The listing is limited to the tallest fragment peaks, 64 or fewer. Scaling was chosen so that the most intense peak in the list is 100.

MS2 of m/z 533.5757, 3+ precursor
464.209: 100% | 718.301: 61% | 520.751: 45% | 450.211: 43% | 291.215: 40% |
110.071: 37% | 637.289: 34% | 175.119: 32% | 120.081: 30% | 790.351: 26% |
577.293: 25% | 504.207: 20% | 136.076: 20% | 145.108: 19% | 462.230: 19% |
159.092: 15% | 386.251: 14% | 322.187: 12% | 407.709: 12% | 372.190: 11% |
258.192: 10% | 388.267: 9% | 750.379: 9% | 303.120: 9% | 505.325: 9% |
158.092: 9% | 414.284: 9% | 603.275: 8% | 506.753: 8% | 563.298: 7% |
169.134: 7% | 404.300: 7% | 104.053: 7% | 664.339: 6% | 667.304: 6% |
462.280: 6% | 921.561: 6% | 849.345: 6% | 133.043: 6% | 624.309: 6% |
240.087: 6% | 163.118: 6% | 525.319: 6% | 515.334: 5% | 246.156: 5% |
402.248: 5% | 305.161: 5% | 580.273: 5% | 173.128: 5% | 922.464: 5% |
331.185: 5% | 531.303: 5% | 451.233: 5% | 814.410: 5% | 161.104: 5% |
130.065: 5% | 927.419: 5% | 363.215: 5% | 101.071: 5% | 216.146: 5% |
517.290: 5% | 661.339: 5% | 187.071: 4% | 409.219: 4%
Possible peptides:
1. (itraq4)-EDDVDMLGEEFR 0.99
PTMs: an iTRAQ 4-plex tag on the N-terminus; Calculated mass: 1597.7052 Da; Precursor mass error: +0.1 ppm; Backbone bonds with an ion: 9 of 11; Source protein: Meiosis-specific nuclear structural protein 1 (Mns1, Q61884); Position in protein: 471-482; Neutral mass: 1597.705 Da
Annotated peaks:
mz,ion
104.05,imm(M)
120.08,imm(F)
145.11,cleaved tag
158.09,y1-NH3
175.12,y1
246.16,a1
305.16,y2-NH3
322.19,y2
451.23,y3
504.21,b3
580.27,y4
603.28,b4
637.29,y5
718.30,b5
750.38,y6
849.35,b6

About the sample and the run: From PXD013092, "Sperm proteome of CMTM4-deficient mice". The biological material was derived from Mus musculus. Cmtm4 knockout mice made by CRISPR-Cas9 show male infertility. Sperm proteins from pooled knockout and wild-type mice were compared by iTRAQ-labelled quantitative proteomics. Recorded for this sample: material: sperm; itraq mix: Cmtm4 knockout and wild type. Digestion: trypsin. Run on Q Exactive.